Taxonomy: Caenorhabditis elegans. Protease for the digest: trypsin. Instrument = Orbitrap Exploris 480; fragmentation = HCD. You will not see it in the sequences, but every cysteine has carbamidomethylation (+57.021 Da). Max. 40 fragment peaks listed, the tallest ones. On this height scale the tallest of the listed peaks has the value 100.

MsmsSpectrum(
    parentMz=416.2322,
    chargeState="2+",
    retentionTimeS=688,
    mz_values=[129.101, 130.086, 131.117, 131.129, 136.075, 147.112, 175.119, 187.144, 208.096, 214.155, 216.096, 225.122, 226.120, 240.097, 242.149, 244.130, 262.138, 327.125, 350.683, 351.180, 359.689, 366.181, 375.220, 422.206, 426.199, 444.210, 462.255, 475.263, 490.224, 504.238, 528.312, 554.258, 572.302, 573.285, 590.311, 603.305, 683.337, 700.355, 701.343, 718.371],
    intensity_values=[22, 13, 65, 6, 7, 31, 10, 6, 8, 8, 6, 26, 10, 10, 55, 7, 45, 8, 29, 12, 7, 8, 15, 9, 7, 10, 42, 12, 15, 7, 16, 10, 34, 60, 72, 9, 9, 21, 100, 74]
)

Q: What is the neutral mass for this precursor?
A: Mass (neutral) 830.450 Da, computed as (m/z − 1.00728) × 2.

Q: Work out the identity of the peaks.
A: 147.11 -> y1 +K | 262.14 -> y2 +D | 375.22 -> y3 +L | 462.26 -> y4 +S | 590.31 -> y5 +Q | 718.37 -> y6 +Q | 359.69 -> y6^2 | 242.15 -> b2 +IQ | 129.10 -> y1-18 | 130.09 -> y1-17 | 244.13 -> y2-18 | 572.30 -> y5-18 | 573.29 -> y5-17 | 700.36 -> y6-18 | 701.34 -> y6-17 | 350.68 -> y6-18^2 | 351.18 -> y6-17^2 | 225.12 -> b2-17 | 214.16 -> a2 | 216.10 -> internal QS | 444.21 -> internal QSLD

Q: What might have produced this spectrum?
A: IQQSLDK (confidence 0.99)